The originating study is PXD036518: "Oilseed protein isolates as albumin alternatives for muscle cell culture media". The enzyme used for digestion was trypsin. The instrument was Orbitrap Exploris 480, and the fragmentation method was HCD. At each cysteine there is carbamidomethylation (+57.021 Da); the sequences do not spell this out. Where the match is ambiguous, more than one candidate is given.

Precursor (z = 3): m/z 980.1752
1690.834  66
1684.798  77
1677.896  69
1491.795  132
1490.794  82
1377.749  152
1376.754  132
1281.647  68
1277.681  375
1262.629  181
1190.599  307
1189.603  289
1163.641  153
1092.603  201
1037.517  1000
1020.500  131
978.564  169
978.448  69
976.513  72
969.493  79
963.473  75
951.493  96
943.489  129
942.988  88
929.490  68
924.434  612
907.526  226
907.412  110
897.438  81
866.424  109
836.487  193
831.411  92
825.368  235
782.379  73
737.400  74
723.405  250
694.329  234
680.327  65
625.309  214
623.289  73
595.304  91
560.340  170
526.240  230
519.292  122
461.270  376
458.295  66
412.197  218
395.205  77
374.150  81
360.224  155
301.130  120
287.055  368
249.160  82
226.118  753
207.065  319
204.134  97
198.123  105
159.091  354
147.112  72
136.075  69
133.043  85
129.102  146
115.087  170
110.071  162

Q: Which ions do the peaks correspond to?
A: 147.112 (y1) | 204.134 (y2) | 360.224 (y3) | 461.270 (y4) | 560.340 (y5) | 723.405 (y6) | 836.487 (y7) | 907.526 (y8) | 978.564 (y9) | 1092.603 (y10) | 1163.641 (y11) | 1277.681 (y12) | 1376.754 (y13) | 1490.794 (y14) | 951.493 (y17²⁺) | 395.205 (b4) | 623.289 (b6) | 694.329 (b7) | 825.368 (b8) | 924.434 (b9) | 1037.517 (b10) | 1262.629 (b12) | 831.411 (b15²⁺) | 129.102 (y1-H2O) | 942.988 (y17-NH3²⁺) | 907.412 (b9-NH3) | 1020.500 (b10-NH3) | 198.123 (int(PQ-CO)) | 226.118 (int(PQ)) | 301.130 (int(WN)) | 412.197 (int(PQW)) | 526.240 (int(PQWN)) | 625.309 (int(PQWNV)) | 110.071 (imm(H)) | 136.075 (imm(Y)) | 159.091 (imm(W)) | 943.489 (y17-NH3²⁺+i) | 1377.749 (y13+i) | 1491.795 (y14+i)

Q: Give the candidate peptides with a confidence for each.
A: GSIHNNAMVLPQWNVNANAALYVTK[+27.9949]GK
How sure: strong
Competing matches: nothing close

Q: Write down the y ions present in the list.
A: y1, y2, y3, y4, y5, y6, y7, y8, y9, y10, y11, y12, y13, y14 and y17.

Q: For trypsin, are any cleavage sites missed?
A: None present.